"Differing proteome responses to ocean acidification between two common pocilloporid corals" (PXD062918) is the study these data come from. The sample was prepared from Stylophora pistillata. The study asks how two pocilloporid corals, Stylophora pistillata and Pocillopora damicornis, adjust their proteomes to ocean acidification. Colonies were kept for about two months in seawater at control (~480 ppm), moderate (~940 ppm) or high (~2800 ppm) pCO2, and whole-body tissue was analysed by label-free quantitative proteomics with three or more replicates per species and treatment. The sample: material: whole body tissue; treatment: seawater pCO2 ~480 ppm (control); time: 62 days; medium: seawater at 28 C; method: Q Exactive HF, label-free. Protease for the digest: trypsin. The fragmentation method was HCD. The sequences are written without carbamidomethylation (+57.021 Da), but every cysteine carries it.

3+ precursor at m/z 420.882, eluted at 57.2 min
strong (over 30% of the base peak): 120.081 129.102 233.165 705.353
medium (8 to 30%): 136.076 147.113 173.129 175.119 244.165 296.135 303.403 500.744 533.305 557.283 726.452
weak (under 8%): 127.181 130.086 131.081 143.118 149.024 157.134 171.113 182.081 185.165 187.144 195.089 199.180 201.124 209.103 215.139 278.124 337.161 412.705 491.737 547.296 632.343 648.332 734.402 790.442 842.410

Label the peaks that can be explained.
120.081 (immonium F) | 705.353 (y7) | 233.165 (a2) | 500.744 (y10²⁺) | 533.305 (y5) | 175.119 (y1) | 557.283 (y11²⁺) | 296.135 (int SAH) | 173.129 (int IS-CO) | 648.332 (y6) | 201.124 (int IS) | 278.124 (int SAH-H2O) | 842.410 (y8) | 215.139 (int LT) | 187.144 (int LT-CO) | 209.103 (int AH) | 491.737 (y10-H2O²⁺) | 412.705 (y8-H2O²⁺) | 195.089 (int HG)

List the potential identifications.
{"FISAHGDGSLTR": 0.99}

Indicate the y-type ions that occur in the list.
y1, y5, y6, y7, y8, y10 and y11.

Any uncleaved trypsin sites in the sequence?
There are none.

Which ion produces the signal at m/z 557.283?
The peak at m/z 557.283 is assigned to y11²⁺, which represents the last 11 residues (ISAHGDGSLTR), charge 2+.

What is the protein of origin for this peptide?
Lethal(2) giant larvae protein-like 1 (Llgl1, A0A2B4RN89), residues 248 to 259.